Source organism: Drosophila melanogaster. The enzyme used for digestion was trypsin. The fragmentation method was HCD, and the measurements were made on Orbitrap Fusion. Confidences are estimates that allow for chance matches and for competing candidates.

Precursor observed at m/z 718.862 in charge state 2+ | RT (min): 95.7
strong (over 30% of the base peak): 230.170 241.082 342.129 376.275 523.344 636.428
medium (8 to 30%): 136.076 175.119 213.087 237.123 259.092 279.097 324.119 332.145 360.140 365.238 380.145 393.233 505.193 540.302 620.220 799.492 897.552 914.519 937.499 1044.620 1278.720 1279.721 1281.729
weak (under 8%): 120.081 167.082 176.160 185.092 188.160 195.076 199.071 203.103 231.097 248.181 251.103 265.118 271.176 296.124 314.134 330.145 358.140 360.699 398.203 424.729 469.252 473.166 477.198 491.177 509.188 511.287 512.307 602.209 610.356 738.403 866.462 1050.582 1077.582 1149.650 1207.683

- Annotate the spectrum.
  y1 +K(+229.16) (376.275), y2 +F (523.344), y3 +L (636.428), y4 +Y (799.492), y5 +D (914.519), y6 +Y (1077.582), b2 +(+42.01)-SE (259.092), b3 +T (360.140), b2-H2O (241.082), b3-H2O (342.129), b4-H2O (505.193), b5-H2O (620.220), a2 (231.097), a3 (332.145), internal TY-CO (237.123), internal YD-CO (251.103), internal TY (265.118), internal YD (279.097), internal TYD (380.145), internal ETYD (509.188), immonium F (120.081), immonium Y (136.076), cleaved tag (230.170)

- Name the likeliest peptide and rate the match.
  (+42.01)-SETYDYLFK(+229.16)
Probability correct: 99%

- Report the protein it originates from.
  small monomeric GTPase (Rab4-RB, B5RJE3), residues 46 to 54 (shared; other genes: 1).